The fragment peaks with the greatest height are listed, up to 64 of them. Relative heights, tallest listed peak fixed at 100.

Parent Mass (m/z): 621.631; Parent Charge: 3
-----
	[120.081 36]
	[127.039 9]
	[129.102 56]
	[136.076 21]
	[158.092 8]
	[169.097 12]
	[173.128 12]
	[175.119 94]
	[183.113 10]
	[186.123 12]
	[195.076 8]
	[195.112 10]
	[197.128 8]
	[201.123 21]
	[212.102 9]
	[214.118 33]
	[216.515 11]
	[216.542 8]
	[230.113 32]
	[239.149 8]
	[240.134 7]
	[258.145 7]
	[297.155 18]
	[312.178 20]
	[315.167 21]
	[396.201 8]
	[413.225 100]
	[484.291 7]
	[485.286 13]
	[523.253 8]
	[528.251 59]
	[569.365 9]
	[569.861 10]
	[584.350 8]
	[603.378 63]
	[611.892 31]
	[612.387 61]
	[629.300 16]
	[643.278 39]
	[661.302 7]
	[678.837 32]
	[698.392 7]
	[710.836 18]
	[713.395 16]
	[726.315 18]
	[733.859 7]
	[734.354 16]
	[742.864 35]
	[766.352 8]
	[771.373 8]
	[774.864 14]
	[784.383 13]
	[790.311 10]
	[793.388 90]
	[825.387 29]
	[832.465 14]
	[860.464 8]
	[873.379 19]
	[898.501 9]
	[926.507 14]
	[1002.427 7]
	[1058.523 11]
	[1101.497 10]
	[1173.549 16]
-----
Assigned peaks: 175.119: y1+; 312.178: y2+; 413.225: y3+; 528.251: y4+; 643.278: y5+; 790.311: y6+; 661.302: y10++; 710.836: y11++; 774.864: y12++; 825.387: y13++; 214.118: b3+; 315.167: b4+; 698.392: b7+; 926.507: b9+; 158.092: y1-NH3+; 396.201: y3-NH3+; 726.315: y6-CH4SO+; 873.379: y7-CH4SO+; 1002.427: y8-CH4SO+; 1101.497: y9-CH4SO+; 629.300: y10-CH4SO++; 678.837: y11-CH4SO++; 742.864: y12-CH4SO++; 766.352: y12-NH3++; 793.388: y13-CH4SO++; 297.155: b4-H2O+; 186.123: a3+; 173.128: int VT-CO; 183.113: int VT-H2O; 201.123: int VT; 212.102: int TQ-H2O; 230.113: int TQ; 240.134: int GVT-H2O; 258.145: int GVT; 485.286: int TQVR; 120.081: Imm-F
Candidate sequences:
1. GGVTQVRVEFM[Oxidation]DDTHR - 0.99
Molecular formula: C77H123N25O27S
Bond coverage: 12 of 15
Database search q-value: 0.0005
Precursor neutral mass: 1861.871 Da
Stretches of unproven order: G1-V3, V8-E9

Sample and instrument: Cleavage enzyme: trypsin. Instrument: Q Exactive, HCD.